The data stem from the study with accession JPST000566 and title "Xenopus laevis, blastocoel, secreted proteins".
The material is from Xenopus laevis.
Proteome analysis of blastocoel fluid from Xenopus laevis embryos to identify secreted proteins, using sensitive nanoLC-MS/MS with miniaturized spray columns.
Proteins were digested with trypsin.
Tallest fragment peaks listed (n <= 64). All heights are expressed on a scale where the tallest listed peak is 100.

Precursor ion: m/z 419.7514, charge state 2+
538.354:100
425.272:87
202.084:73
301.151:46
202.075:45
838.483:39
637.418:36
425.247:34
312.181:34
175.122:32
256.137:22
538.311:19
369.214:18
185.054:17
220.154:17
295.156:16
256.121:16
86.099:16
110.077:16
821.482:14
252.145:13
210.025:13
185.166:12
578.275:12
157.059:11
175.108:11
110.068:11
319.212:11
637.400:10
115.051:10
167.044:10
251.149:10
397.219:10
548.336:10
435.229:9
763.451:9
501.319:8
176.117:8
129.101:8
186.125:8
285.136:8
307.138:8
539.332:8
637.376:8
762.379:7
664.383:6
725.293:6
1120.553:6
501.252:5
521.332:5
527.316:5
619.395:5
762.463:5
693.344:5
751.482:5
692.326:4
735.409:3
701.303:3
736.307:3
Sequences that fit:
  SNVLIHR [confident]
Mods: none
Chemical formula: C36H63N13O10
Mass error: +7.3 ppm
Share of listed intensity explained: 51%
Backbone bonds with an ion: 6 of 6
Protein match: Dimethylarginine dimethylaminohydrolase 2 L homeolog (ddah2.L, Q66IV9)
Location: 218-224
Protein's organism: Xenopus laevis
Residues the ladder does not order: none
Marked peaks:
538.354:100 y4
425.272:87 y3
202.084:73 b2
301.151:46 b3
202.075:45 n/a
838.483:39 n/a
637.418:36 y5
425.247:34 n/a
312.181:34 y2
175.122:32 y1
256.137:22 n/a
538.311:19 n/a
369.214:18 n/a
185.054:17 b2-NH3
220.154:17 n/a
295.156:16 y2-NH3
256.121:16 n/a
86.099:16 immonium L/I
110.077:16 n/a
821.482:14 n/a
252.145:13 n/a
210.025:13 n/a
185.166:12 n/a
578.275:12 n/a
157.059:11 n/a
175.108:11 n/a
110.068:11 n/a
319.212:11 y5^2+
637.400:10 n/a
115.051:10 n/a
167.044:10 n/a
251.149:10 internal-IH
397.219:10 b4-NH3
548.336:10 n/a
435.229:9 n/a
763.451:9 n/a
501.319:8 n/a
176.117:8 n/a
129.101:8 n/a
186.125:8 n/a
285.136:8 n/a
307.138:8 n/a
539.332:8 n/a
637.376:8 n/a
762.379:7 n/a
664.383:6 b6
725.293:6 n/a
1120.553:6 n/a
501.252:5 n/a
521.332:5 y4-NH3
527.316:5 b5
619.395:5 n/a
762.463:5 n/a
693.344:5 n/a
751.482:5 y6
692.326:4 n/a
735.409:3 n/a
701.303:3 n/a
736.307:3 n/a